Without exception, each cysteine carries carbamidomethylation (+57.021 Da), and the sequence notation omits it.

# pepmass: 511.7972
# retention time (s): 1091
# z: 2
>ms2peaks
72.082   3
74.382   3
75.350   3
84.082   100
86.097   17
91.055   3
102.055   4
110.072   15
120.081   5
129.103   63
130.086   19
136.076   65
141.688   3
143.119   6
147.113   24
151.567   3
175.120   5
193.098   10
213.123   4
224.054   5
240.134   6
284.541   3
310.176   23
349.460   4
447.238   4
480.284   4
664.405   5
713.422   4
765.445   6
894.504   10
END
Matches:
* KETALGLYK (99%)
Modified residues: none | Theoretical neutral mass: 1021.5808 Da | Bonds covered: 5 of 8 | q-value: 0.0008 | Residues the ladder does not order: E2-T3, A4-L5, G6-L7
Assignments:
147.113 y1
310.176 y2
480.284 y4
664.405 y6
894.504 y8
713.422 b7
129.103 y1-H2O
130.086 y1-NH3
240.134 b2-H2O
84.082 immonium K-NH3
86.097 immonium L/I
102.055 immonium E
136.076 immonium Y

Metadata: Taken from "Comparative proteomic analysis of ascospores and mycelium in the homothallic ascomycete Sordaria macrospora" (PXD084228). The origin of the sample is Sordaria macrospora. The sample: genotype: wild type; medium: SWG medium. Digestion was done with trypsin. Instrument: Q Exactive HF, HCD.